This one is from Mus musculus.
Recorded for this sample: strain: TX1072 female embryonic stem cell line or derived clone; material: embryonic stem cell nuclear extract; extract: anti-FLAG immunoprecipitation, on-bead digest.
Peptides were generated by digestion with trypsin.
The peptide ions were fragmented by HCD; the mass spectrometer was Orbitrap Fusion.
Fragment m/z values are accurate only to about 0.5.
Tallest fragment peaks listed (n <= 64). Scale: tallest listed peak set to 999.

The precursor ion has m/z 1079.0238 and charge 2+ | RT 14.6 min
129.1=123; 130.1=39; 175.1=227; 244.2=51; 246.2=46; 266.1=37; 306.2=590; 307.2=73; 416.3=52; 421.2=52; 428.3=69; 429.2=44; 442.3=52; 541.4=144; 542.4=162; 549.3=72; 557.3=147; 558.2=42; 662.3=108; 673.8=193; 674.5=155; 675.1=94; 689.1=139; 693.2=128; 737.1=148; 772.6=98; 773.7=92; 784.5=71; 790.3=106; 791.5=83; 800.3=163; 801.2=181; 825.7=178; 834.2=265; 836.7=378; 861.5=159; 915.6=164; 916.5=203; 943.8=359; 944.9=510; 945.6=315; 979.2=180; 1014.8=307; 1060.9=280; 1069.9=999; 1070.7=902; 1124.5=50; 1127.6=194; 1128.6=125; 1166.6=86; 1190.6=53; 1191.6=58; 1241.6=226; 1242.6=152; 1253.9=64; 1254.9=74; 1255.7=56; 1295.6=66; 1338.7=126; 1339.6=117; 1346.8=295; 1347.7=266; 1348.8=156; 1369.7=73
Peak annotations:
175.1: y1+ +R
306.2: y2+ +M
421.2: y3+ +D
549.3: y4+ +Q
662.3: y5+ +I
790.3: y6+ +Q
861.5: y7+ +A
1127.6: y9+ +HE
1241.6: y10+ +N
1369.7: y11+ +K
979.2: y16++
1014.8: y17++ +A
442.3: b4+
557.3: b5+ +D
915.6: b8+ +ETK
1166.6: b10+ +NH
1295.6: b11+ +E
1069.9: p-H2O++
558.2: b5+ 13C
1128.6: y9+ 13C
1242.6: y10+ 13C
Proposed peptides: {"KALEDETKNHEAQIQDMR at M+1": 0.90}
PTMs: none
Chemical formula: C88H146N28O33S
Theoretical neutral mass: 2155.0328 Da
Explained intensity: 37%
Cleavages seen: 15 of 17